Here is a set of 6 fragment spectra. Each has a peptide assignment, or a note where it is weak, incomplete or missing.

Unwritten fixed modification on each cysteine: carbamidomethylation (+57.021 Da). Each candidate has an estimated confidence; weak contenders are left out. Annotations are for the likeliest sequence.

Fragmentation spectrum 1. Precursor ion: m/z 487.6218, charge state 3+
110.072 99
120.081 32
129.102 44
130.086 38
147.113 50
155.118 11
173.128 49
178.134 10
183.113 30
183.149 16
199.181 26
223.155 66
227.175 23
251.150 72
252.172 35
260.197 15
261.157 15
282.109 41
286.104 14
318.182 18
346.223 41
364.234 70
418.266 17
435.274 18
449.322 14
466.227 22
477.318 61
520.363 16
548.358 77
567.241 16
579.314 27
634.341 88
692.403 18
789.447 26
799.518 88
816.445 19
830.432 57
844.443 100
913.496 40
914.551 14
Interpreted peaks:
  110.072 imm H
  634.341 y6
  548.358 b5
  251.150 b2
  364.234 b3
  223.155 a2
  477.318 b4
  147.113 y1
  129.102 y1-H2O
  346.223 b3-H2O
  913.496 y9
  130.086 y1-NH3
  183.113 int. T[Dehydrated]V
  199.181 int. IL-CO
  227.175 int. IL
  816.445 y8
  418.266 y4
  520.363 a5
  260.197 y2
  914.551 b9
  449.322 a4
  155.118 int. T[Dehydrated]V-CO
Top candidate: HILIAPT[Dehydrated]VSESALK
Est. probability: 0.85
Mods: dehydration on T7

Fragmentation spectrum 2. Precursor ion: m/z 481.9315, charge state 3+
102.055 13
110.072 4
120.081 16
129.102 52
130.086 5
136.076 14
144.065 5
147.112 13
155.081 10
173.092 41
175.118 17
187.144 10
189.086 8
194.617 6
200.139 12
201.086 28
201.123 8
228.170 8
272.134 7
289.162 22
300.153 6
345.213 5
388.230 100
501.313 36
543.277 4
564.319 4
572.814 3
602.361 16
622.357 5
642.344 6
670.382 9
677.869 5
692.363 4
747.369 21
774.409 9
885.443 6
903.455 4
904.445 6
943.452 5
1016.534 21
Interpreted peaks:
  388.230 y3
  173.092 a2
  501.313 y4
  201.086 b2
  289.162 y2
  1016.534 y9
  175.118 y1
  602.361 y5
  102.055 imm E
  670.382 b6
  774.409 y7
  228.170 int. VK
  272.134 y2-NH3
  300.153 b3
  194.617 y3++
  885.443 y8-H2O
  622.357 y11++
  677.869 y12-H2O++
  903.455 y8
  572.814 y10++
Top candidate: AEVKLEGDTLVNR
Est. probability: 0.75

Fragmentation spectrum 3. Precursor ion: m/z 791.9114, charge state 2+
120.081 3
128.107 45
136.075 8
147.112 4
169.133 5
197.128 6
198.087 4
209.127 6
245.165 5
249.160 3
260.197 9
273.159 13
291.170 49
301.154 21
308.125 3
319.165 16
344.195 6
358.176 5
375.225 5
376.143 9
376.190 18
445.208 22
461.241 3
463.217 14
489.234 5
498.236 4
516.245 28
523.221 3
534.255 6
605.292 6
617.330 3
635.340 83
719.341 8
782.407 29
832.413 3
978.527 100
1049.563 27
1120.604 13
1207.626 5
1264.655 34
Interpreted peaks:
  978.527 y8
  635.340 y5
  291.170 a2
  128.107 a1
  1264.655 y12
  782.407 y6
  516.245 b5-H2O
  1049.563 y9
  445.208 b4-H2O
  301.154 b2-H2O
  376.190 b3
  319.165 b2
  463.217 b4
  1120.604 y10
  260.197 y2
  136.075 imm Y
  719.341 int. PVFPYD
  605.292 b6
  534.255 b5
  197.128 int. PV
  344.195 int. PVF
  169.133 int. PV-CO
  358.176 b3-H2O
  1207.626 y11
  489.234 int. PYDL
  375.225 y3
  147.112 y1
  617.330 y5-H2O
  308.125 int. YGS
  523.221 int. FPYD
  120.081 imm F
Top candidate: [Acetyl]-LYGSAAPVFPYDLK
Est. probability: 0.85
Mods: acetylation on the N-terminus

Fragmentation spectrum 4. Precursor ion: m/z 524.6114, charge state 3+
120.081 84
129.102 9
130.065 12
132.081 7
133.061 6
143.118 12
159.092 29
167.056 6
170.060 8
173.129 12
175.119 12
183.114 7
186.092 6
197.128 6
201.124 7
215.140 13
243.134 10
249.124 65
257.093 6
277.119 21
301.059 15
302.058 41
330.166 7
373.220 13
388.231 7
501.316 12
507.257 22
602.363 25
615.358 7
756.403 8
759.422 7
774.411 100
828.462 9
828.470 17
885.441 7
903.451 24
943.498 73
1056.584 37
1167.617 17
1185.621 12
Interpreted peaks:
  943.498 y9
  1056.584 y10
  159.092 imm W
  1167.617 y11-H2O
  828.470 y8
  373.220 y3
  1185.621 y11
  501.316 y4
  175.119 y1
  615.358 y5
  330.166 int. SIE
Top candidate: WSIELN[Deamidated]GGVNKPTR
Est. probability: 0.99
Mods: deamidation on N6

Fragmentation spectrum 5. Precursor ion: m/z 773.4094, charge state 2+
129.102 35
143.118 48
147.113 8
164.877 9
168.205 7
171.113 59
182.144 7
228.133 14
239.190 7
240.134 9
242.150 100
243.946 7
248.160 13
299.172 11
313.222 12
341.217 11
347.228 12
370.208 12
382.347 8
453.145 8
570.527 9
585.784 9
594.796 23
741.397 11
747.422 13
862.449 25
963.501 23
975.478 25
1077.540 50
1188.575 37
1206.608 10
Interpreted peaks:
  242.150 b3
  171.113 b2
  1077.540 y10
  143.118 a2
  1188.575 y11-NH3
  129.102 y1-H2O
  862.449 y8
  963.501 y9
  228.133 int. VQ
  747.422 y7
  248.160 y2
  347.228 y3
  313.222 a4
  299.172 int. AVQ
  341.217 b4
  147.113 y1
Top candidate: AVAVQNTN[Deamidated]TAEVVTK
Est. probability: 0.99
Mods: deamidation on N8

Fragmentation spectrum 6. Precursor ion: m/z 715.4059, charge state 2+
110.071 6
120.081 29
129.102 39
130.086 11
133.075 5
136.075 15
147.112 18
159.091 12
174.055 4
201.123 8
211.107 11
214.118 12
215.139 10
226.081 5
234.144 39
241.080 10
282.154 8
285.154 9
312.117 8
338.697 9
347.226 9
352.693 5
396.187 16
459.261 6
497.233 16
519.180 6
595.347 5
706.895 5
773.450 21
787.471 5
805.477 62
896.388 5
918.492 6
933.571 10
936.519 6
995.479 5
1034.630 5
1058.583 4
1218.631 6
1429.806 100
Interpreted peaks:
  1429.806 precursor
  805.477 y7
  234.144 y2
  129.102 y1-H2O
  120.081 imm F
  147.112 y1
  497.233 b5
  396.187 b4
  211.107 b2
  130.086 y1-NH3
  215.139 int. IT
  933.571 y8
  347.226 y3
  201.123 int. LS
  459.261 int. PITF
  936.519 b9
  918.492 b9-H2O
  595.347 y5
  1034.630 y9
  706.895 precursor-NH3++
  352.693 b7-H2O++
  787.471 y7-H2O
Top candidate: IN[Ammonia-loss]GQTKPITFLSK
Est. probability: 0.60
Other candidates: INGQ[Ammonia-loss]TKPITFLSK, probability 0.15
Localization is not certain.

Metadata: The sample derives from Flavobacterium johnsoniae. Cleavage enzyme: trypsin. Spectrometer: Q Exactive Plus. Peaks come from MaxQuant's processed lists, in which most multiply charged fragments are given as 1+.